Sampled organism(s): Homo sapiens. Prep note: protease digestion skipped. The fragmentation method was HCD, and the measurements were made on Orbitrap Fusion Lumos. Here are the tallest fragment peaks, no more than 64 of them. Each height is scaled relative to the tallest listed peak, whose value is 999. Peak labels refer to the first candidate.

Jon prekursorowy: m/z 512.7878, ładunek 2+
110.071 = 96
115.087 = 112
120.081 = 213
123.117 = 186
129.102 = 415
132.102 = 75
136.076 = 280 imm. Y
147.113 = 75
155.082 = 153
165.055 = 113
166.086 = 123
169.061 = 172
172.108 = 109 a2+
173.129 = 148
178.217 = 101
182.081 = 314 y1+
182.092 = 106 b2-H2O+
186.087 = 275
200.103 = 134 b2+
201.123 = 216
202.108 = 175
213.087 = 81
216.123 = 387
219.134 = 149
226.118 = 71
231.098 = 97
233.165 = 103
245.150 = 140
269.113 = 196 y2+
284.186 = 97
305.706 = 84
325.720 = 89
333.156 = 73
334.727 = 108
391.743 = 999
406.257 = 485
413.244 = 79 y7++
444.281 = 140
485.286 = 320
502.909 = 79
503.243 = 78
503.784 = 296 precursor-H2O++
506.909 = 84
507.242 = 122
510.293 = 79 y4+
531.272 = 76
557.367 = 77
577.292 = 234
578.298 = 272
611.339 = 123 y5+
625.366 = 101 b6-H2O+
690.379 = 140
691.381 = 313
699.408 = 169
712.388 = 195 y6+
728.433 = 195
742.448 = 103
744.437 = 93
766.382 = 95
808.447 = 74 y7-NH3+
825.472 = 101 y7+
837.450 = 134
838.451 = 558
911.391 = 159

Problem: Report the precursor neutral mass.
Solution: Taking the proton mass 1.00728 off the m/z and then multiplying by 2 gives 1023.561 Da.

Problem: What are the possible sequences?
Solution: QAITTKISY [99%]

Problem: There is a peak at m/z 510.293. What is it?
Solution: Peak m/z 510.293 -> y4+: the last 4 residues (KISY), charge 1+.

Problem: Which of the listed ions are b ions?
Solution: b2.

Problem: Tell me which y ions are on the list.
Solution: y1, y2, y4, y5, y6 and y7.